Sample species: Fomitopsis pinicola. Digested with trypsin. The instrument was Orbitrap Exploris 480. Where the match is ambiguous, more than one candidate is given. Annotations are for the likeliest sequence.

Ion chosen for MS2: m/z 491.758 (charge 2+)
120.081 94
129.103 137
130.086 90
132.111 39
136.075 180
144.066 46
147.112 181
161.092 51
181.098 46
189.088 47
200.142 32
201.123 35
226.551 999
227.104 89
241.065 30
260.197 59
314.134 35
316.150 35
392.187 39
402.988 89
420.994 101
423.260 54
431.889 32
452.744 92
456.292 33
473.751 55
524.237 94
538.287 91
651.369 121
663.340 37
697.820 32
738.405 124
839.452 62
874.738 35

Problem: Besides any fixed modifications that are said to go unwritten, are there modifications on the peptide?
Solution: Yes. To report: acetylation on the N-terminus.

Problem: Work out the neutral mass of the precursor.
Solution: 981.501 Da, from (m/z − 1.00728) × 2.

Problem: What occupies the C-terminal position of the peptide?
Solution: Lysine, written K.

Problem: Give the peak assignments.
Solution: {"129.103": "y1-18", "130.086": "y1-17", "136.075": "imm. Y", "144.066": "b1", "147.112": "y1", "227.104": "b2-18", "260.197": "y2", "314.134": "b3-18", "316.150": "internal SLD", "423.260": "y3", "538.287": "y4", "651.369": "y5", "738.405": "y6", "839.452": "y7"}

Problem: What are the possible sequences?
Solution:
1) [+42.0106]-TTSLDYLK	99%